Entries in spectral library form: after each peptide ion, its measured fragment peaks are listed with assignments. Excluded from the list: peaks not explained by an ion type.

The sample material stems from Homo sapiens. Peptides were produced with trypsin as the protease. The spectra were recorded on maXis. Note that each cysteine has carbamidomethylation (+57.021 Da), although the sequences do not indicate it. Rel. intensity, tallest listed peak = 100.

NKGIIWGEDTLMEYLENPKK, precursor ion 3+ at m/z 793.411
2378.204	100 <precursor>,
2136.077	35 <y18>,
1151.567	25 <y9>,
1852.883	19 <y15>,
1114.550	17 <b10>,
1227.636	16 <b11>,
615.345	13 <y5>,
728.428	13 <y6>,
1020.541	11 <y8>,
413.251	11 <b4>,
891.505	9 <y7>,
526.339	7 <b5>,
1096.544	7 <b10-H2O>,
486.299	5 <y4>,
833.906	5 <y14^2+>,
548.773	5 <b10-H2O^2+>,
1264.668	4 <y10>,
469.273	4 <y4-NH3>,
372.261	3 <y3>,
712.414	3 <b6>,
446.249	3 <y7^2+>,
1059.531	2 <y18-H2O^2+>,
983.478	2 <y16^2+>
Certainty: 99%

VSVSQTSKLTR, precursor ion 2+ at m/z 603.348
1205.684	100 <precursor>,
920.519	37 <y8>,
1019.587	29 <y9>,
833.484	9 <y7>,
705.425	8 <y6>,
544.807	5 <y10-H2O^2+>,
1001.587	5 <y9-H2O>,
517.347	5 <y4>,
816.457	4 <y7-NH3>,
451.762	3 <y8-H2O^2+>,
903.499	3 <y8-NH3>,
373.206	2 <b4>,
587.347	2 <y5-NH3>,
417.245	1 <y7^2+>,
800.407	1 <b8-NH3>,
268.167	1 <b3-H2O>
Certainty: 99%

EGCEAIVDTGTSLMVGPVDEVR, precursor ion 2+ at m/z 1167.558
771.399	100 <y7>,
1563.702	48 <b15>,
1001.507	40 <y9>,
1575.791	35 <y15>,
1674.842	29 <y16>,
714.378	26 <y6>,
759.341	21 <b7>,
660.263	20 <b6>,
1114.596	17 <y10>,
874.355	10 <b8>,
1460.754	10 <y14>,
547.192	7 <b5>,
870.479	7 <y8>,
1464.654	7 <b14>,
476.142	6 <b4>,
731.338	6 <a7>,
975.418	6 <b9>,
642.267	6 <b6-H2O>
Certainty: 98%

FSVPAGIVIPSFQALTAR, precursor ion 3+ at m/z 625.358
990.535	100 <y9>,
672.371	25 <b7>,
531.330	23 <y5>,
460.289	16 <y4>,
438.272	14 <PAGIV internal>,
659.384	13 <y6>,
654.364	11 <b7-H2O>,
893.481	10 <y8>,
551.359	10 <PAGIVI internal>,
753.427	10 <b8-H2O>,
806.454	7 <y7>,
559.288	4 <b6>,
1372.785	3 <y13>,
770.947	3 <y15^2+>,
811.481	3 <y16-H2O^2+>,
347.203	3 <y3>,
242.150	3 <AGI internal>
Certainty: 99%